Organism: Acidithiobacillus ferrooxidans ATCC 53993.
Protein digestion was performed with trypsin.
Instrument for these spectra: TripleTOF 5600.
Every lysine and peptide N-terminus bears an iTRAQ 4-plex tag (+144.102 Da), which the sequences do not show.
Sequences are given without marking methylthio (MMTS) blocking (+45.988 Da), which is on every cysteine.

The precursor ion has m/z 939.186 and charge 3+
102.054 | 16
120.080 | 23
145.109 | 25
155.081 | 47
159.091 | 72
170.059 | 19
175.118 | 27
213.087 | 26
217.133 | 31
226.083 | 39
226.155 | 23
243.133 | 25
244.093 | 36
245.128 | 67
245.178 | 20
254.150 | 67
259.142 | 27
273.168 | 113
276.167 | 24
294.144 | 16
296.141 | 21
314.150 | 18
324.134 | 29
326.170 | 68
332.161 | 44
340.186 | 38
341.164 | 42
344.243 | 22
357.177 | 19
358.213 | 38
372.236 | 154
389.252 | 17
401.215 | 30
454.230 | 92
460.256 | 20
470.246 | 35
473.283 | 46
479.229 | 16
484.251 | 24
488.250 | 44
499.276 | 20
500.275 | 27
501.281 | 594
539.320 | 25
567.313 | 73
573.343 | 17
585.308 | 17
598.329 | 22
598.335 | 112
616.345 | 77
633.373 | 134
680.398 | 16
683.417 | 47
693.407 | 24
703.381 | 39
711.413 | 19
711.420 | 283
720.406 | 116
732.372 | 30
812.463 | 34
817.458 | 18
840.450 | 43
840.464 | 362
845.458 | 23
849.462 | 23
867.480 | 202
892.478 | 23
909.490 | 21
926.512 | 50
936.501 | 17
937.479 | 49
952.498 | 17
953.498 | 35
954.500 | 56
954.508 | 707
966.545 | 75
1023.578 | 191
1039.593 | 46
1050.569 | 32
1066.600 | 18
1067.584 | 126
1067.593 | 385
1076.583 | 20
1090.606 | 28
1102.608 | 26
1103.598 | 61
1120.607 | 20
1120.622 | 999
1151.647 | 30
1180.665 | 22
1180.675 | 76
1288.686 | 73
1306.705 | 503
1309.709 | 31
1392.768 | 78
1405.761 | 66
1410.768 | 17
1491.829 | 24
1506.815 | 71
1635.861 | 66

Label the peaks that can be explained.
{"imm(E)": 102.05, "imm(F)": 120.08, "whole tag": 145.11, "internal PG": 155.08, "imm(W)": 159.09, "y1": 175.12, "internal PF-CO": 217.13, "internal EN-H2O": 226.08, "internal LE": 243.13, "internal EN": 244.09, "internal PF": 245.13, "a1": 245.18, "internal PGV": 254.15, "y2-NH3": 259.14, "b1": 273.17, "y2": 276.17, "internal FSP-H2O": 314.15, "internal VEP": 326.17, "internal FSP": 332.16, "internal EPL": 340.19, "internal WPG": 341.16, "a2": 344.24, "internal LEN": 357.18, "internal PFI": 358.21, "b2": 372.24, "y3": 389.25, "internal PLEN": 454.23, "a3": 473.28, "internal FSPF": 479.23, "b3-NH3": 484.25, "internal PGVFS": 488.25, "b3": 501.28, "internal PLENL": 567.31, "internal PGVFSP": 585.31, "b4": 598.33, "y5-NH3": 616.35, "y5": 633.37, "internal PLENLI": 680.40, "a5": 683.42, "b5-H2O": 693.41, "y12++": 703.38, "b5": 711.41, "y6": 720.41, "a6": 812.46, "b6": 840.46, "y7-H2O": 849.46, "y7": 867.48, "a7": 926.51, "b7-H2O": 936.50, "b7-NH3": 937.48, "b7": 954.50, "y8": 966.55, "y9": 1023.58, "a8": 1039.59, "b8-NH3": 1050.57, "b8": 1067.58, "y10-H2O": 1102.61, "y10-NH3": 1103.60, "y10": 1120.62, "b9": 1180.67, "y11-H2O": 1288.69, "y11": 1306.71, "b10": 1309.71, "b11-H2O": 1392.77, "y12": 1405.76, "b11": 1410.77, "b12-H2O": 1491.83, "y13": 1506.82, "y14": 1635.86}

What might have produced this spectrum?
1. QVEPLENLIETVWPGVFSPFITR: 99%

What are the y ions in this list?
y1, y2, y3, y5, y6, y7, y8, y9, y10, y11, y12, y13 and y14.

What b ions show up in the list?
b1, b2, b3, b4, b5, b6, b7, b8, b9, b10 and b11.

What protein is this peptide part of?
Hsp20/alpha crystallin family protein (DN052_07935, A0A2W1KFQ7), residues 15 to 37.

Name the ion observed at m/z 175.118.
m/z 175.118 represents y1, namely the last residue (R), charge 1+.